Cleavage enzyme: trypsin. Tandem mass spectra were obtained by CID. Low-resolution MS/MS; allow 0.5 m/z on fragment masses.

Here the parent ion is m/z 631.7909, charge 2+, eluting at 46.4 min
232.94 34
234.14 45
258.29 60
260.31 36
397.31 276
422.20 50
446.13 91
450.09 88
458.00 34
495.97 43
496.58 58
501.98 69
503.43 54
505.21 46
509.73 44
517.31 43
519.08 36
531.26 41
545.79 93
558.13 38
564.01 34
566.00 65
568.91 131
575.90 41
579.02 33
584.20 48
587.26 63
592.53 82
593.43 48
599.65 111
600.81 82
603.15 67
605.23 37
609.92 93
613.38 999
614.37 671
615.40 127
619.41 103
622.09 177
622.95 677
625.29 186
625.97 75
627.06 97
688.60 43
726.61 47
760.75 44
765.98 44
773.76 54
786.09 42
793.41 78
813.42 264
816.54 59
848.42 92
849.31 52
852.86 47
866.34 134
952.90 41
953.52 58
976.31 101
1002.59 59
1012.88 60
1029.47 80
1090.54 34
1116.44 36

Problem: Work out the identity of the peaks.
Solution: [(234.14, "y2 +SK"), (397.31, "y3 +Y"), (627.06, "y5 +MV"), (813.42, "y7 +SV"), (976.31, "y8 +Y"), (1090.54, "y9 +N"), (545.79, "y9^2"), (450.09, "b4"), (866.34, "b8"), (1029.47, "b9 +Y"), (1116.44, "b10 +S"), (519.08, "b5-H2O"), (619.41, "b6-NH3"), (848.42, "b8-H2O"), (422.20, "a4"), (622.95, "parent-H2O^2")]

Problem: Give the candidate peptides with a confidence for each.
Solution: DGNYSVMVYSK
Confidence in the match: almost certain, 99%
Other contenders: none

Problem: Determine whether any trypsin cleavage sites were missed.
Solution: No, none.

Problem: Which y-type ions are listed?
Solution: y2, y3, y5, y7, y8 and y9.

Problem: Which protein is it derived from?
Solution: Ig-like domain (Group 3) (SAMN02745229_03264, A0A1M6C3D4, Butyrivibrio fibrisolvens), residues 1222 to 1232.

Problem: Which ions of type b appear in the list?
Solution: b4, b8, b9 and b10.